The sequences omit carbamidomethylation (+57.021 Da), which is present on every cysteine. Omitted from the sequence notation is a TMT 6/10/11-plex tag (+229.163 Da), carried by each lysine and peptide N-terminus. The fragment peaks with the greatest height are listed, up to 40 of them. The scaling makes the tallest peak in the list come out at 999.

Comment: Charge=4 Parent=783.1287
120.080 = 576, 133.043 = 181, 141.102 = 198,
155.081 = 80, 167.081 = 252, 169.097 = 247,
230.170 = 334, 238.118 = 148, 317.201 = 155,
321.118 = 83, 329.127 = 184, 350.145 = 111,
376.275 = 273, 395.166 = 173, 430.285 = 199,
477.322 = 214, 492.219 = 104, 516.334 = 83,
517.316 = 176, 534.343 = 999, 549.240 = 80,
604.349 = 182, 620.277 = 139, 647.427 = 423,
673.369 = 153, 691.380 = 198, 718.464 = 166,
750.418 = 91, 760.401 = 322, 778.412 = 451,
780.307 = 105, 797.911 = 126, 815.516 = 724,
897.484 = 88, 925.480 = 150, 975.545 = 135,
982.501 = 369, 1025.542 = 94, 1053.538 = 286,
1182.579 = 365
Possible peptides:
* SISSSSFGAEPSAPGGGGS[+79.9663]PGACPALGTK (prob. 95%)
* SISSSSFGAEPS[+79.9663]APGGGGSPGACPALGTK (prob. 5%)
Modified residues: phosphorylation on S19
Chemical formula: C124[13C]8H212N33[15N]2O48PS
Calculated monoisotopic mass: 3128.4891 Da
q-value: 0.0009
From protein: Reticulon-3 (RTN3, O95197)
Organism: Homo sapiens
Precursor neutral mass: 3128.486 Da
Cleavage: one end was not made by the enzyme
Peak labels for the first candidate:
120.080 = 576 Imm-F, 133.043 = 181 Imm-C(cam), 141.102 = 198 int AP-CO,
155.081 = 80 int PG, 167.081 = 252 n/a, 169.097 = 247 int AP,
230.170 = 334 tag ion, 238.118 = 148 n/a, 317.201 = 155 b(1),
321.118 = 83 n/a, 329.127 = 184 int ACP, 350.145 = 111 n/a,
376.275 = 273 y(1), 395.166 = 173 n/a, 430.285 = 199 b(2),
477.322 = 214 y(2), 492.219 = 104 n/a, 516.334 = 83 y(3)-H2O,
517.316 = 176 b(3), 534.343 = 999 y(3), 549.240 = 80 n/a,
604.349 = 182 b(4), 620.277 = 139 n/a, 647.427 = 423 y(4),
673.369 = 153 b(5)-H2O, 691.380 = 198 b(5), 718.464 = 166 y(5),
750.418 = 91 a(6), 760.401 = 322 b(6)-H2O, 778.412 = 451 b(6),
780.307 = 105 n/a, 797.911 = 126 y(16)-H3PO4^2, 815.516 = 724 y(6),
897.484 = 88 a(7), 925.480 = 150 b(7), 975.545 = 135 y(7),
982.501 = 369 b(8), 1025.542 = 94 a(9), 1053.538 = 286 b(9),
1182.579 = 365 b(10)

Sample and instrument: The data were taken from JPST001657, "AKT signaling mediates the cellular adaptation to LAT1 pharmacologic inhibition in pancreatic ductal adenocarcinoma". The sample comes from Homo sapiens. Proteins were proteolysed with trypsin. The data come from Q Exactive.